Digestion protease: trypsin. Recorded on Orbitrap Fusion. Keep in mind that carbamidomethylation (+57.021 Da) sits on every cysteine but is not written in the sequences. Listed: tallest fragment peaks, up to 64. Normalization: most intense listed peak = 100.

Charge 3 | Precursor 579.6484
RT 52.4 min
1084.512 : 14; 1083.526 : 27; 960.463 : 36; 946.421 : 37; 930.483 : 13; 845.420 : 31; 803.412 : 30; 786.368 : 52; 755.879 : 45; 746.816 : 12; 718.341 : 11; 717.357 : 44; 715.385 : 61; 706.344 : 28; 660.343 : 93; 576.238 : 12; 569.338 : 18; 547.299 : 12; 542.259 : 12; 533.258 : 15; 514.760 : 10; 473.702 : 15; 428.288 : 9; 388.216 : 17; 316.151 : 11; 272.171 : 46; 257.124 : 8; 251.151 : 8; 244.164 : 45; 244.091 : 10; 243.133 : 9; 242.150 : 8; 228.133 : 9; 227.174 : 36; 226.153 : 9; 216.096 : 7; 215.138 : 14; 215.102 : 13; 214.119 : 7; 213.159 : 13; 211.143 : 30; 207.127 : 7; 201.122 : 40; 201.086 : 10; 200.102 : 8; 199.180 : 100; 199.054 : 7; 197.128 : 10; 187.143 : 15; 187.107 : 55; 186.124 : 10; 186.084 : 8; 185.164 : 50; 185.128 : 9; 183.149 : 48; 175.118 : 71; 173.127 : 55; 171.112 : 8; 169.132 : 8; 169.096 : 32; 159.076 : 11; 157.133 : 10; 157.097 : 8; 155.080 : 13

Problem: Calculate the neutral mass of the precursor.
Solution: 1735.923 Da, calculated as (m/z − 1.00728) × 3.

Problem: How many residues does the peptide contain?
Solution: It has 16 residues.

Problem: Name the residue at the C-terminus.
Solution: Residue: arginine (R).

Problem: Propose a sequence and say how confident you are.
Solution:
* LLVGASIHTQPSDKDR	near certain, 99%

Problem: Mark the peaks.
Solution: 199.180 = a(2) | 660.343 = b(13)^2 | 175.118 = y(1) | 715.385 = b(14)-H2O^2 | 755.879 = y(14)^2 | 717.357 = y(6) | 227.174 = b(2) | 845.420 = y(7) | 803.412 = y(15)-H2O^2 | 706.344 = y(13)^2 | 1083.526 = y(9) | 533.258 = y(4) | 542.259 = y(9)^2 | 228.133 = internal-VGA | 216.096 = internal-GAS

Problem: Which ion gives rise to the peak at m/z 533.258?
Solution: That's y(4) at m/z 533.258, in other words the last 4 residues (DKDR), charge 1+.

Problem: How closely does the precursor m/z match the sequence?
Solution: Using the theoretical m/z of 579.6478, one obtains an error of +1.0 ppm.

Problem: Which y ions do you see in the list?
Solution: y1, y4, y6, y7, y9, y13 and y14.

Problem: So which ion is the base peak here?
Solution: m/z 199.180 is a(2): the first 2 residues (LL), charge 1+, minus CO.